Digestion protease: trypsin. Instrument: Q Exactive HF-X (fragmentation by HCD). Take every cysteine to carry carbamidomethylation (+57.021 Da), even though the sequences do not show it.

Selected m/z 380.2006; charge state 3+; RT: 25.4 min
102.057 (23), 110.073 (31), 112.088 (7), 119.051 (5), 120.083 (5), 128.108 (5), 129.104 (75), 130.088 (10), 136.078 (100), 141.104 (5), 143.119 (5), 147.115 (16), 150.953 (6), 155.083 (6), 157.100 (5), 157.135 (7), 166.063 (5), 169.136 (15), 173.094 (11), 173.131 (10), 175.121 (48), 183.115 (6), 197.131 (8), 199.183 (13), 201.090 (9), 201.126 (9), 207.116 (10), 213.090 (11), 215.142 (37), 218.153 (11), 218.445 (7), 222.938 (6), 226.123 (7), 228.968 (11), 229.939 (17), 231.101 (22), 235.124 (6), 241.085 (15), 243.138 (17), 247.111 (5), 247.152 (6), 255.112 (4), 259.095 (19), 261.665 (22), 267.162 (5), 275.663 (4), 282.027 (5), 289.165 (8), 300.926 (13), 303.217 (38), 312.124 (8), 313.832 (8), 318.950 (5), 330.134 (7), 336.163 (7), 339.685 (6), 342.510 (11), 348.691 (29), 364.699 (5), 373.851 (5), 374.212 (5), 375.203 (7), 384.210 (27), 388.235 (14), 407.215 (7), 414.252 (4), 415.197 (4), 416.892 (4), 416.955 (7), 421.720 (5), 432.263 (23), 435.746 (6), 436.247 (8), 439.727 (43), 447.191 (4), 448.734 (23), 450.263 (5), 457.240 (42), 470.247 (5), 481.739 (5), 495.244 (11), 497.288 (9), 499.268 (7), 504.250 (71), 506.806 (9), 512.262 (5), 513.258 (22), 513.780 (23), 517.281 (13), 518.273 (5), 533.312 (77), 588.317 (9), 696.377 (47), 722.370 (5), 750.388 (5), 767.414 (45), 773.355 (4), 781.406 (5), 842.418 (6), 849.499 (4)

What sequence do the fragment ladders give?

Taking the precursor at m/z 380.2006 with its charge of 3+, we get a neutral mass of 1137.580 Da.

y ladder, starting at 19.018 for water plus a proton, read from the C-terminus:
y1 175.121: +156.103 = R
y2 303.217: +128.096 = K
y3 432.263: +129.046 = E
y4 533.312: +101.049 = T
y5 696.377: +163.065 = Y
y6 767.414: +71.037 = A
Delta (MH+ - last y): 371.17 = a gap of unknown composition

So far the sequence reads (371.17 Da)AYTEKR, with masses in place of the unread parts.

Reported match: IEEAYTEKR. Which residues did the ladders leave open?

Gap 371.17 -> IEE (371.169)
The peptide's calculated mass is 1137.567 Da.

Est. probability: 99%
Ion assignments: [(102.06, "imm(E)"), (112.09, "imm(R-NH3)"), (136.08, "imm(Y)"), (173.09, "int. EA-CO"), (175.12, "y(1)"), (201.09, "int. EA"), (213.09, "int. TE-H2O"), (215.14, "a(2)"), (231.10, "int. TE"), (241.09, "int. EE-H2O"), (243.14, "b(2)"), (259.10, "int. EE"), (267.16, "y(4)++"), (303.22, "y(2)"), (312.12, "int. EEA-H2O"), (330.13, "int. EEA"), (339.69, "y(5)-H2O++"), (348.69, "y(5)++"), (375.20, "y(6)-H2O++"), (384.21, "y(6)++"), (414.25, "y(3)-H2O"), (432.26, "y(3)"), (439.73, "y(7)-H2O++"), (448.73, "y(7)++"), (504.25, "y(8)-H2O++"), (513.26, "y(8)++"), (533.31, "y(4)"), (696.38, "y(5)"), (750.39, "y(6)-NH3"), (767.41, "y(6)")]